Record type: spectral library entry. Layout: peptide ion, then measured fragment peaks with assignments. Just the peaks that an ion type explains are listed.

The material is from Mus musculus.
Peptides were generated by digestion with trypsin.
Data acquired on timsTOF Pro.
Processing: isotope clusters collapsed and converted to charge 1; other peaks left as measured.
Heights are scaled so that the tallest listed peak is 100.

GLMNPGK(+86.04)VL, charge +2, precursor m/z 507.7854
302.153; 45% <b3>
416.198; 94% <b4>
445.300; 17% <y3>
599.387; 100% <y5>
713.415; 28% <y6>
766.398; 33% <b7-H2O>
784.394; 62% <b7>
883.462; 82% <b8>
Chance of being right: 0.90